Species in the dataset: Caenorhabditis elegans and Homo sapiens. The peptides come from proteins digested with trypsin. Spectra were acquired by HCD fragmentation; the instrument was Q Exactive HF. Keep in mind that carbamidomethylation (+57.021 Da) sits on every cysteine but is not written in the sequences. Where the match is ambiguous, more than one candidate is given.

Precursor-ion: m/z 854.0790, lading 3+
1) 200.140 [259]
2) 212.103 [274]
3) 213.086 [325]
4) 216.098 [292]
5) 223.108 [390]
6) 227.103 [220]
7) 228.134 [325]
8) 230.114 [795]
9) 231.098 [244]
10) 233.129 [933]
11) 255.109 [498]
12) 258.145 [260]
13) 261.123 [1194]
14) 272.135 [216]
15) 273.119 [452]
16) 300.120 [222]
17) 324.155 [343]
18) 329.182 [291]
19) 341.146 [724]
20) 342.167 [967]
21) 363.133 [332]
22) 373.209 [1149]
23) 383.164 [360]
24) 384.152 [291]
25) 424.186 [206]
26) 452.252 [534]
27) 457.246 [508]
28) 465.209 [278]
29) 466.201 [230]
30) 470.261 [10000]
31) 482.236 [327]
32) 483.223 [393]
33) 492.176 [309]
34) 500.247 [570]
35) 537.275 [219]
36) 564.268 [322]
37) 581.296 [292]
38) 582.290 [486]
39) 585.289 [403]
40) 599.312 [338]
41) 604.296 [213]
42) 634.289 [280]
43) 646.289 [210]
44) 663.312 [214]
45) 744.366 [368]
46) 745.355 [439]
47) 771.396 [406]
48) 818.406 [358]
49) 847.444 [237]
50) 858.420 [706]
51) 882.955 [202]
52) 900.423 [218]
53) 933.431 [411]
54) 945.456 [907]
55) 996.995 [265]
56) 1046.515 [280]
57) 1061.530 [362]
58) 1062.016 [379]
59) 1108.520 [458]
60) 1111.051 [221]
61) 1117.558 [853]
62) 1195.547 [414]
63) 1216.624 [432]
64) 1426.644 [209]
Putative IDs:
- GNTQVVYPYLTESYSSSVDPPEK (99%)
PTMs: none; Molecular formula: C114H170N26O41; Precursor error: +5.3 ppm; Intensity explained: 75%; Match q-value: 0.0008; Source protein: E1 ubiquitin-activating enzyme (uba-1, Q27481); Position in protein: 654-676; Residues whose order the peaks leave open: G1-T3, Q4-V5, Y7-E12, S17-V18, P21-K23
Fragment annotation: 373.209 is y3; 470.261 is y4; 585.289 is y5; 771.396 is y7; 858.420 is y8; 945.456 is y9; 1108.520 is y10; 1195.547 is y11; 273.119 is b3; 500.247 is b5; 599.312 is b6; 258.145 is y2-H2O; 452.252 is y4-H2O; 255.109 is b3-H2O; 383.164 is b4-H2O; 384.152 is b4-NH3; 482.236 is b5-H2O; 483.223 is b5-NH3; 582.290 is b6-NH3; 744.366 is b7-H2O; 745.355 is b7-NH3; 1117.558 is b10-H2O; 200.140 is internal-QV-CO; 212.103 is internal-TQ-H2O; 213.086 is internal-DP; 216.098 is internal-NT; 227.103 is internal-PE; 228.134 is internal-QV; 230.114 is internal-TQ; 231.098 is internal-TE; 233.129 is internal-YP-CO; 261.123 is internal-YP; 324.155 is internal-PPE; 329.182 is internal-TQV; 424.186 is internal-YPY; 537.275 is internal-YPYL; 604.296 is internal-PYLTE
Probably co-isolated: M(+15.99)SQEVAIDALGDEWK, 2+, precursor 854.40. Ions: 363.133 is b3; 492.176 is b4; 634.289 is y5; 818.406 is y7; 933.431 is y8; 1046.515 is y9; 1216.624 is y11